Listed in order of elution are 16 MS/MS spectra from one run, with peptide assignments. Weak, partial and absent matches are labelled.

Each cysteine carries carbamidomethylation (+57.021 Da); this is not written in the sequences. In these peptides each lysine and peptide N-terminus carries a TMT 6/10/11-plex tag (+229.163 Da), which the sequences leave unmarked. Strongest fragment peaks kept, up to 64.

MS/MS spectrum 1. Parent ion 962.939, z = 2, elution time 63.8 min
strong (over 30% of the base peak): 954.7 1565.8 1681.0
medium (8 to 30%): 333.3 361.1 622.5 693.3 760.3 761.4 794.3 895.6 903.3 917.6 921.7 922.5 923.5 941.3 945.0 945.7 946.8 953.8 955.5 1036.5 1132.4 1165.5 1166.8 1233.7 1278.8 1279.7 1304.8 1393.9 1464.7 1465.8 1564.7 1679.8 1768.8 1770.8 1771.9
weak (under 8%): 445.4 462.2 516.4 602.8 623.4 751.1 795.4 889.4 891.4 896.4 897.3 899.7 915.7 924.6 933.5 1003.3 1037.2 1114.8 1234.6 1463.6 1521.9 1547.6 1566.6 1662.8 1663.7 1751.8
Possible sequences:
1. MTCATQNELNGDDAR 0.99
Assigned peaks: y(7)+ = 760.3; y(8)+ = 889.4; y(9)+ = 1003.3; y(13)+ = 1463.6; b(2)+ = 462.2; b(3)+ = 622.5; b(4)+ = 693.3; b(5)+ = 794.3; b(6)+ = 922.5; b(7)+ = 1036.5; b(8)+ = 1165.5; b(9)+ = 1278.8; b(13)+ = 1679.8; y(5)-NH3+ = 516.4; b(13)-NH3+ = 1662.8; a(1)+ = 333.3; y(3)+ or b(1)+ = 361.1; y(14)+ or b(12)+ = 1564.7; precursor-H2O++ = 953.8; b(3)+ M+1 = 623.4; y(7)+ M+1 = 761.4; b(5)+ M+1 = 795.4; b(13)-NH3+ M+1 = 1663.7

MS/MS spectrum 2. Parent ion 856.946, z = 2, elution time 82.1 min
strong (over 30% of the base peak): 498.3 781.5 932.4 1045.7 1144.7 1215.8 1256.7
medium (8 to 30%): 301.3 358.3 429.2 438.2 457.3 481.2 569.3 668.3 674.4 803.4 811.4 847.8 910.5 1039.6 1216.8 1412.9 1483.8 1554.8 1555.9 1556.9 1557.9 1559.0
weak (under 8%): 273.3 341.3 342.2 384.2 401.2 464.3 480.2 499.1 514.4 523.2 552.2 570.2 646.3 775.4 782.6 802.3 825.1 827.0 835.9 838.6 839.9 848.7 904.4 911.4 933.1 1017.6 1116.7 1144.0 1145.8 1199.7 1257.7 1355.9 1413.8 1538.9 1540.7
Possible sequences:
1. AGVGCEELVAPPER 0.99
Assigned peaks: y(3)+ = 401.2; y(4)+ = 498.3; y(5)+ = 569.3; y(6)+ = 668.3; y(7)+ = 781.5; y(8)+ = 910.5; y(9)+ = 1039.6; y(10)+ = 1199.7; y(11)+ = 1256.7; y(13)+ = 1412.9; b(1)+ = 301.3; b(2)+ = 358.3; b(3)+ = 457.3; b(4)+ = 514.4; b(5)+ = 674.4; b(6)+ = 803.4; b(7)+ = 932.4; b(8)+ = 1045.7; b(9)+ = 1144.7; b(10)+ = 1215.8; b(13)+ = 1538.9; y(3)-NH3+ = 384.2; y(4)-H2O+ = 480.2; y(4)-NH3+ = 481.2; y(5)-NH3+ = 552.2; b(2)-NH3+ = 341.3; a(1)+ = 273.3; a(3)+ = 429.2; a(5)+ = 646.3; a(6)+ = 775.4; a(7)+ = 904.4; a(8)+ = 1017.6; a(9)+ = 1116.7; precursor-H2O++ = 847.8; y(4)+ M+1 = 499.1; y(5)+ M+1 = 570.2; y(7)+ M+1 = 782.6; y(8)+ M+1 = 911.4; b(9)+ M+1 = 1145.8; b(10)+ M+1 = 1216.8; y(11)+ M+1 = 1257.7; y(13)+ M+1 = 1413.8

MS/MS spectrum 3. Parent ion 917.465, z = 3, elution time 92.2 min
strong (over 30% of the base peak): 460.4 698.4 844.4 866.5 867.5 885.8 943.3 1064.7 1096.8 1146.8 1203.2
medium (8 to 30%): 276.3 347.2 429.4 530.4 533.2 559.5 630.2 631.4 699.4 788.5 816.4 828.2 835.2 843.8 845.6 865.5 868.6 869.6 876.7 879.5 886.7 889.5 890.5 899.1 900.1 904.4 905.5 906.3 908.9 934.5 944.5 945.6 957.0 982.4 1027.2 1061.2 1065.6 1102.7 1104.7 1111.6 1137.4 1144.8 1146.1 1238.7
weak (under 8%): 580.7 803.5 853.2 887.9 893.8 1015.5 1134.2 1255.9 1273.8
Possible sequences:
1. QATPAPAPTPDNSQ[+0.9840]EAQDAAVLATR 0.45
2. QATPAPAPTPDN[+0.9840]SQEAQDAAVLATR 0.45
These differ only in where the modification sits.
Assigned peaks (top candidate): y(2)+ = 276.3; y(3)+ = 347.2; y(4)+ = 460.4; y(5)+ = 559.5; y(8)+ = 816.4; y(10)+ = 1015.5; y(11)+ = 1144.8; y(12)+ = 1273.8; y(18)++ = 943.3; y(20)++ = 1027.2; b(2)+ = 429.4; b(3)+ = 530.4; b(5)+ = 698.4; b(7)+ = 866.5; b(9)+ = 1064.7; b(19)++ = 1061.2; b(20)++ = 1096.8; b(21)++ = 1146.1; b(5)+ M+1 = 699.4; b(7)+ M+1 = 867.5; b(9)+ M+1 = 1065.6

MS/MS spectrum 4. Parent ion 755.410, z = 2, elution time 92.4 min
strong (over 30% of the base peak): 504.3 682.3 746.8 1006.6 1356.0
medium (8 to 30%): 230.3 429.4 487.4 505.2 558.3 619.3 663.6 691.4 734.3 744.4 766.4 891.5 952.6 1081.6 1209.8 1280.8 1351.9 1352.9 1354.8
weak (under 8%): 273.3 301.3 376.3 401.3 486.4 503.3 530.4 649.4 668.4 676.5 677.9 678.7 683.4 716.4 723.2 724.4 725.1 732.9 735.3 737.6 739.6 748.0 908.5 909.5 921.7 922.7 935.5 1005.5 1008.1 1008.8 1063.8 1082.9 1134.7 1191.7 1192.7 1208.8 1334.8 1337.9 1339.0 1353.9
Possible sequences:
1. AQQ[+0.9840]WFDKQ 0.99
Assigned peaks: y(2)+ = 504.3; y(3)+ = 619.3; y(4)+ = 766.4; y(5)+ = 952.6; y(6)+ = 1081.6; y(7)+ = 1209.8; b(1)+ = 301.3; b(2)+ = 429.4; b(3)+ = 558.3; b(4)+ = 744.4; b(5)+ = 891.5; b(6)+ = 1006.6; b(7)++ = 682.3; y(2)-H2O+ = 486.4; y(2)-NH3+ = 487.4; y(5)-NH3+ = 935.5; y(7)-H2O+ = 1191.7; y(7)-NH3+ = 1192.7; a(1)+ = 273.3; a(2)+ = 401.3; a(3)+ = 530.4; a(4)+ = 716.4; precursor-H2O++ = 746.8; y(2)+ M+1 = 505.2

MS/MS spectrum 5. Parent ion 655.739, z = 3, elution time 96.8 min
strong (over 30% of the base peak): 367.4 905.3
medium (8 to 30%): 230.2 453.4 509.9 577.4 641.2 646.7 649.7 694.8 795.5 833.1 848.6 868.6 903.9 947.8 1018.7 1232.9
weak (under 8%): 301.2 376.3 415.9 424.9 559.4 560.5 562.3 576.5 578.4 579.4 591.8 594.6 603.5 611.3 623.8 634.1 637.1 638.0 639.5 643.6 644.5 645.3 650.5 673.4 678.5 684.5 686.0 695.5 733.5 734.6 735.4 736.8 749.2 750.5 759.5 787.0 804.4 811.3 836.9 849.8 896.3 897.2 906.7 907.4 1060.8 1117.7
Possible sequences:
1. AFQ[+0.9840]TGIVIGDKK 0.98
Assigned peaks: y(1)+ = 376.3; y(2)+ = 733.5; y(2)++ = 367.4; y(3)+ = 848.6; y(4)++ = 453.4; y(5)+ = 1018.7; y(5)++ = 509.9; y(9)++ = 694.8; y(10)++ = 759.5; y(11)++ = 833.1; b(1)+ = 301.2; b(3)+ = 577.4; b(4)+ = 678.5; b(5)+ = 735.4; b(8)+ = 1060.8; b(10)+ = 1232.9; b(11)++ = 795.5; precursor-H2O+++ = 649.7; b(3)+ M+1 = 578.4; y(2)+ M+1 = 734.6

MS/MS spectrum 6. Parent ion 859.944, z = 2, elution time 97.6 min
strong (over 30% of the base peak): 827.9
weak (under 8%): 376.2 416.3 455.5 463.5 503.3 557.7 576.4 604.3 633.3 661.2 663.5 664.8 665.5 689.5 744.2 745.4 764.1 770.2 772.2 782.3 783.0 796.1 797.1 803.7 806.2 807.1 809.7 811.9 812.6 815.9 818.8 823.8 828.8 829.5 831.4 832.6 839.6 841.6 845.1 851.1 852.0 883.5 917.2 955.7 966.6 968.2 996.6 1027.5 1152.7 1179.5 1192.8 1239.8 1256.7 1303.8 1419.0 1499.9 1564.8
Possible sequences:
1. ADSWM[+15.9949]SYGISK 0.90
Assigned peaks: y(2)+ = 463.5; y(9)+ = 1303.8; b(2)+ = 416.3; precursor-H2O++ = 851.1

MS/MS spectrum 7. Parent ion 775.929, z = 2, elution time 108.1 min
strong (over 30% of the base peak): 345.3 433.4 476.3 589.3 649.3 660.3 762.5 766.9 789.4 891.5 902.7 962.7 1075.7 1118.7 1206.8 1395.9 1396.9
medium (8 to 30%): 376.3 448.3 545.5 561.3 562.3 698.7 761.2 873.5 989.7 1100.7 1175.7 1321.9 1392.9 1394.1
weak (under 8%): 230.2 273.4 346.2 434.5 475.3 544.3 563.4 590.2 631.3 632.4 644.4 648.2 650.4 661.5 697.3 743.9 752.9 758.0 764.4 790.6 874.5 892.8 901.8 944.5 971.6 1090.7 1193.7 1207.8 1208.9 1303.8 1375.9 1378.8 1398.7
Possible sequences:
1. DMLAEISQ[+0.9840]GK 0.99
Assigned peaks: y(1)+ = 376.3; y(2)+ = 433.4; y(3)+ = 562.3; y(4)+ = 649.3; y(5)+ = 762.5; y(6)+ = 891.5; y(7)+ = 962.7; y(8)+ = 1075.7; y(9)+ = 1206.8; b(1)+ = 345.3; b(2)+ = 476.3; b(3)+ = 589.3; b(4)+ = 660.3; b(5)+ = 789.4; b(6)+ = 902.7; b(7)+ = 989.7; b(8)+ = 1118.7; b(9)+ = 1175.7; y(3)-H2O+ = 544.3; y(3)-NH3+ = 545.5; y(4)-H2O+ = 631.3; y(6)-H2O+ = 873.5; y(7)-H2O+ = 944.5; b(7)-H2O+ = 971.6; b(8)-H2O+ = 1100.7; a(2)+ = 448.3; a(3)+ = 561.3; precursor-H2O++ = 766.9; y(2)+ M+1 = 434.5; y(3)+ M+1 = 563.4; b(3)+ M+1 = 590.2; y(4)+ M+1 = 650.4; b(4)+ M+1 = 661.5; y(9)+ M+1 = 1207.8

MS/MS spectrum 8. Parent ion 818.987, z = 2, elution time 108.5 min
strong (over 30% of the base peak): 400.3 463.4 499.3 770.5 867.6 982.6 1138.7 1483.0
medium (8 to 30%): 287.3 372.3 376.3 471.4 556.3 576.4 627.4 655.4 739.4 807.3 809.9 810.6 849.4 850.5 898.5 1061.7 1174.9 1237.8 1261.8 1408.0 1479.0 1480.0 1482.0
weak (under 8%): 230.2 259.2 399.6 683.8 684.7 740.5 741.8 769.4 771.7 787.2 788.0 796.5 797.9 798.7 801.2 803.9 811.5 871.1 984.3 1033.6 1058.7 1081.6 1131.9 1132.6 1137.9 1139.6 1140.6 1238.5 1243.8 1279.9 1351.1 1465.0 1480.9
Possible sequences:
1. GLVGVDQYISK 0.99
Assigned peaks: y(1)+ = 376.3; y(2)+ = 463.4; y(3)+ = 576.4; y(4)+ = 739.4; y(5)+ = 867.6; y(6)+ = 982.6; y(7)+ = 1081.6; y(8)+ = 1138.7; y(9)+ = 1237.8; b(1)+ = 287.3; b(2)+ = 400.3; b(3)+ = 499.3; b(4)+ = 556.3; b(5)+ = 655.4; b(6)+ = 770.5; b(7)+ = 898.5; b(8)+ = 1061.7; b(9)+ = 1174.9; b(10)+ = 1261.8; y(5)-H2O+ = 849.4; y(5)-NH3+ = 850.5; b(10)-H2O+ = 1243.8; a(1)+ = 259.2; a(2)+ = 372.3; a(3)+ = 471.4; a(5)+ = 627.4; a(8)+ = 1033.6; precursor-H2O++ = 809.9; y(4)+ M+1 = 740.5; y(8)+ M+1 = 1139.6

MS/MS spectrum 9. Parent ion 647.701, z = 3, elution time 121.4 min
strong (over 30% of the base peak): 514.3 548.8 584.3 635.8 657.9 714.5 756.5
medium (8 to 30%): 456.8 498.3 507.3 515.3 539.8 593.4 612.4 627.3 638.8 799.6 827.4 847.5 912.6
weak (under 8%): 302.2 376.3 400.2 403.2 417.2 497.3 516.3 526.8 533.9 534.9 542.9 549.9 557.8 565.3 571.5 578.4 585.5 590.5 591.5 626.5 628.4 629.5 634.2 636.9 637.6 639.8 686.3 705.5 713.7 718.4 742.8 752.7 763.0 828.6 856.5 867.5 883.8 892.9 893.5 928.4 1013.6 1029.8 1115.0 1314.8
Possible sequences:
1. EVDIIITTAQ[+0.9840]IPNQR 0.99
Assigned peaks: y(3)+ = 417.2; y(4)+ = 514.3; y(5)+ = 627.3; y(6)+ = 756.5; y(7)+ = 827.4; y(8)+ = 928.4; y(9)+ = 1029.8; b(4)+ = 686.3; b(5)+ = 799.6; b(6)+ = 912.6; b(7)+ = 1013.6; b(7)++ = 507.3; b(9)++ = 593.4; b(10)+ = 1314.8; b(10)++ = 657.9; b(11)++ = 714.5; b(12)++ = 763.0; y(4)-NH3+ = 497.3; b(7)-H2O++ = 498.3; b(8)-H2O++ = 548.8; b(9)-H2O++ = 584.3; y(7)+ M+1 = 828.6

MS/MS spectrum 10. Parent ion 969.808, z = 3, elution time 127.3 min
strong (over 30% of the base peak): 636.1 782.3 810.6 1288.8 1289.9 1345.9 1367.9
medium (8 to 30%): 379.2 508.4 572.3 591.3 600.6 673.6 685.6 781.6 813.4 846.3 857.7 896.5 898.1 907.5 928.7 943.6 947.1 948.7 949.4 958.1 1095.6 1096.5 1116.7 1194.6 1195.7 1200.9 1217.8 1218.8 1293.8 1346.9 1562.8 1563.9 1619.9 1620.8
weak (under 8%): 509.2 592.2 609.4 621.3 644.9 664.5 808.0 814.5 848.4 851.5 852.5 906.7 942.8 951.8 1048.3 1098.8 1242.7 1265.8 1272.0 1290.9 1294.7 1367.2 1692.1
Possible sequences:
1. VSGVLQDSTTAGPN[+0.9840]GVVDEDDIEGFR 0.90
Assigned peaks: y(3)+ = 379.2; y(4)+ = 508.4; y(7)+ = 851.5; y(9)+ = 1095.6; y(10)+ = 1194.6; y(14)+ = 1562.8; y(14)++ = 782.3; y(15)+ = 1619.9; y(15)++ = 810.6; y(16)++ = 846.3; y(17)++ = 896.5; y(18)++ = 947.1; y(20)++ = 1048.3; b(4)+ = 572.3; b(5)+ = 685.6; b(7)+ = 928.7; b(9)+ = 1116.7; b(10)+ = 1217.8; b(10)++ = 609.4; b(11)+ = 1288.8; b(12)+ = 1345.9; b(12)++ = 673.6; b(15)++ = 808.0; b(16)++ = 857.7; b(22)++ = 1200.9; b(25)++ = 1367.2; b(9)-H2O+ = 1098.8; b(17)-H2O++ = 898.1; b(24)++ or y(11)+ = 1293.8; y(4)+ M+1 = 509.2; y(7)+ M+1 = 852.5; y(9)+ M+1 = 1096.5; y(10)+ M+1 = 1195.7; b(10)+ M+1 = 1218.8; b(11)+ M+1 = 1289.9; b(12)+ M+1 = 1346.9; y(15)+ M+1 = 1620.8

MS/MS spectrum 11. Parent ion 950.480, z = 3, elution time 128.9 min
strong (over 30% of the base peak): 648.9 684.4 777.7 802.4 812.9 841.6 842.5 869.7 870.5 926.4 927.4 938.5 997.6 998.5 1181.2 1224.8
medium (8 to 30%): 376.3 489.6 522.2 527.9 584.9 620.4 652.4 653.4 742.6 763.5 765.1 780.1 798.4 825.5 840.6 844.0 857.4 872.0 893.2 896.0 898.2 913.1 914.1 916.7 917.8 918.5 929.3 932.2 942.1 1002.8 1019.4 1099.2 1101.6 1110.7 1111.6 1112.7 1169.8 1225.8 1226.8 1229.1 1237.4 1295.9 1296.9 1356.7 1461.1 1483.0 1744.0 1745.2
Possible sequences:
1. CLAIDHDNAGAWANLANCYLK at M+1 0.50
2. CLAIDHDNAGAWANLAN[+0.9840]CYLK 0.15
3. CLAIDHDN[+0.9840]AGAWANLANCYLK 0.10
4. CLAIDHDNAGAWAN[+0.9840]LANCYLK 0.05
5. other 0.20
Assigned peaks (top candidate): y(1)+ = 376.3; y(2)+ = 489.6; y(3)+ = 652.4; y(6)+ = 997.6; y(7)+ = 1110.7; y(8)+ = 1224.8; y(9)+ = 1295.9; y(14)++ = 898.2; b(5)+ = 802.4; b(7)++ = 527.9; b(8)++ = 584.9; b(9)++ = 620.4; b(10)++ = 648.9; b(11)++ = 684.4; b(13)++ = 812.9; b(17)++ = 1019.4; b(18)++ = 1099.2; b(20)++ = 1237.4; b(15)-H2O++ = 917.8; y(5)+ or b(15)++ = 926.4; y(7)+ M+1 = 1111.6; y(8)+ M+1 = 1225.8

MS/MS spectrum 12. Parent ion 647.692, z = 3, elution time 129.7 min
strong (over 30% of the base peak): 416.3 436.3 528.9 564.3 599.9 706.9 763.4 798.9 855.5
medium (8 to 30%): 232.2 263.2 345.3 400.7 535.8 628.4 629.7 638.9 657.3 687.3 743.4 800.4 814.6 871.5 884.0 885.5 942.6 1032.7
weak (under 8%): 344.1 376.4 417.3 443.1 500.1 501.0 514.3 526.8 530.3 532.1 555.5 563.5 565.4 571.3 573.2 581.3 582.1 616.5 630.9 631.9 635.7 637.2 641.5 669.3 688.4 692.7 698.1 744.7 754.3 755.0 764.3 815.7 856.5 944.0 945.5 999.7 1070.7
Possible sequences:
1. VRGEEAQGAADVIALGR 0.90
Assigned peaks: y(2)+ = 232.2; y(3)+ = 345.3; y(4)+ = 416.3; y(6)+ = 628.4; y(7)+ = 743.4; y(8)+ = 814.6; y(9)+ = 885.5; y(10)+ = 942.6; y(11)+ = 1070.7; y(11)++ = 535.8; y(12)++ = 571.3; b(5)+ = 800.4; b(5)++ = 400.7; b(6)+ = 871.5; b(6)++ = 436.3; b(7)+ = 999.7; b(8)++ = 528.9; b(9)++ = 564.3; b(10)++ = 599.9; b(11)++ = 657.3; b(12)++ = 706.9; b(13)++ = 763.4; b(14)++ = 798.9; b(15)++ = 855.5; b(16)++ = 884.0; y(4)+ M+1 = 417.3; y(8)+ M+1 = 815.7

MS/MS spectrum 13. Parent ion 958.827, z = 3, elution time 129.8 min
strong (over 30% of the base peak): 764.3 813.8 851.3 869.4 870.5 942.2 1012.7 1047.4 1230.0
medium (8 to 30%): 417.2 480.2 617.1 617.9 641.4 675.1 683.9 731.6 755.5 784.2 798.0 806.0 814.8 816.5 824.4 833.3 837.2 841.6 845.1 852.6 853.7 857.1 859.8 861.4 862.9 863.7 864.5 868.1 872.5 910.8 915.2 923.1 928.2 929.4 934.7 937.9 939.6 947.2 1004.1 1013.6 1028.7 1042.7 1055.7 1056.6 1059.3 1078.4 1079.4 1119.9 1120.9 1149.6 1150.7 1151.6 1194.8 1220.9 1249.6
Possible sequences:
1. SPQVNN[+0.9840]PPSNTLFVANLSFEANQR 0.50
2. SPQVNNPPSN[+0.9840]TLFVANLSFEANQR 0.25
3. SPQVN[+0.9840]NPPSNTLFVANLSFEANQR 0.10
4. other 0.15
These differ only in where the modification sits.
Assigned peaks (top candidate): y(3)+ = 417.2; y(5)+ = 617.1; y(6)+ = 764.3; y(7)+ = 851.3; y(9)+ = 1078.4; y(10)+ = 1149.6; b(4)+ = 641.4; b(13)++ = 813.8; b(14)++ = 863.7; b(17)++ = 1012.7; b(21)++ = 1230.0; y(7)-H2O+ = 833.3; b(8)-NH3+ or b(18)-H2O++ = 1047.4; y(9)+ M+1 = 1079.4

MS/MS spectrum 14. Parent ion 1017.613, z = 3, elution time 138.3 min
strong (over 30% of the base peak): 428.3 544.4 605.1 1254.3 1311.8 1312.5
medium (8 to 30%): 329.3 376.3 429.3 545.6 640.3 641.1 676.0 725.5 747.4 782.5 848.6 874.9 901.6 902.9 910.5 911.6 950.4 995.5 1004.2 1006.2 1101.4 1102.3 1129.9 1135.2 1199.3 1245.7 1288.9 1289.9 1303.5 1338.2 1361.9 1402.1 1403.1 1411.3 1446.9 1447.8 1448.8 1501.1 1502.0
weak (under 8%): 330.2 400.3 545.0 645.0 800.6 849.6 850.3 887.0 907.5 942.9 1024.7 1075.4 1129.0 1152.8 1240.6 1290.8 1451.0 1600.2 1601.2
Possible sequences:
1. VVPQEQLQGAAVVVLCN[+0.9840]LKPAK at M+1 0.35
2. VVPQEQLQGAAVVVLCNLKPAK at M+2 0.35
3. VVPQEQ[+0.9840]LQGAAVVVLCNLKPAK at M+1 0.15
4. other 0.15
Deamidation and a 13C precursor both add about 1 Da.
Assigned peaks (top candidate): y(1)+ = 376.3; y(3)+ = 544.4; y(4)+ = 901.6; y(6)+ = 1129.9; y(7)+ = 1289.9; y(10)+ = 1601.2; y(14)++ = 950.4; y(18)++ = 1199.3; y(20)++ = 1311.8; y(20)+++ = 874.9; b(1)+ = 329.3; b(2)+ = 428.3; b(5)+ = 782.5; b(6)+ = 910.5; b(9)++ = 605.1; b(11)++ = 676.0; b(12)++ = 725.5; b(18)++ = 1075.4; b(21)++ = 1338.2; a(2)+ = 400.3; b(2)+ M+1 = 429.3; y(7)+ M+1 = 1290.8

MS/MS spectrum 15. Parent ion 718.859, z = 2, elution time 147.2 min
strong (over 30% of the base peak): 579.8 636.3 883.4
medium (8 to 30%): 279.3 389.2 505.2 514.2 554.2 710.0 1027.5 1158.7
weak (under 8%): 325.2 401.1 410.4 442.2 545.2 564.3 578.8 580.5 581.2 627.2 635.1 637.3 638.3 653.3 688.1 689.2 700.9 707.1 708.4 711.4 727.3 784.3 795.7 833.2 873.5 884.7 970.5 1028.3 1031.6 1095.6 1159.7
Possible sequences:
1. GNYYGVSGMLF 0.99
Assigned peaks: y(2)+ = 279.3; y(5)+ = 554.2; y(8)+ = 873.5; b(3)+ = 564.3; b(4)+ = 727.3; b(5)+ = 784.3; b(6)+ = 883.4; b(7)+ = 970.5; b(8)+ = 1027.5; b(9)+ = 1158.7; precursor-H2O++ = 710.0; b(8)+ M+1 = 1028.3; b(9)+ M+1 = 1159.7

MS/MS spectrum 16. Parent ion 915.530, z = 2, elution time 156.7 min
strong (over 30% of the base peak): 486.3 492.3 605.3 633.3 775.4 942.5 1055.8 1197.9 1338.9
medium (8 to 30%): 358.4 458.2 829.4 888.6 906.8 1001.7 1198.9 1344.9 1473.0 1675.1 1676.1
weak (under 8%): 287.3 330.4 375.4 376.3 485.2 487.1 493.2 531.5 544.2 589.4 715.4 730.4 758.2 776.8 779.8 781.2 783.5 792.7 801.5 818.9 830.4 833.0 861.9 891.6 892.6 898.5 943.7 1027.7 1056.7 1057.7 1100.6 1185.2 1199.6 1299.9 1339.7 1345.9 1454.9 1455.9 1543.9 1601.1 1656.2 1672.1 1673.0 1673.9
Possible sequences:
1. GAQFPVLIPADFLGR 0.99
Assigned peaks: y(4)+ = 492.3; y(7)+ = 775.4; y(8)+ = 888.6; y(9)+ = 1001.7; y(10)+ = 1100.6; y(11)+ = 1197.9; y(12)+ = 1344.9; y(13)+ = 1473.0; y(14)+ = 1543.9; b(1)+ = 287.3; b(2)+ = 358.4; b(3)+ = 486.3; b(4)+ = 633.3; b(5)+ = 730.4; b(6)+ = 829.4; b(7)+ = 942.5; b(8)+ = 1055.8; b(11)+ = 1338.9; b(14)+ = 1656.2; y(5)-H2O+ = 589.4; y(13)-H2O+ = 1454.9; y(13)-NH3+ = 1455.9; a(2)+ = 330.4; a(3)+ = 458.2; a(4)+ = 605.3; a(6)+ = 801.5; a(8)+ = 1027.7; precursor-H2O++ = 906.8; b(3)+ M+1 = 487.1; y(4)+ M+1 = 493.2; b(6)+ M+1 = 830.4; b(7)+ M+1 = 943.7; b(8)+ M+1 = 1056.7; y(11)+ M+1 = 1198.9; b(11)+ M+1 = 1339.7; y(12)+ M+1 = 1345.9

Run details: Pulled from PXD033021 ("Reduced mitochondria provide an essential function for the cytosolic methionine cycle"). Sample from Paratrimastix pyriformis. Experimental condition: material: cells; tmt channels: differential centrifugation subcellular fractions (LOPIT). Digestion: trypsin. Instrument used: Orbitrap Fusion. Fragmentation used: CID. Low-resolution MS/MS; allow 0.5 m/z on fragment masses.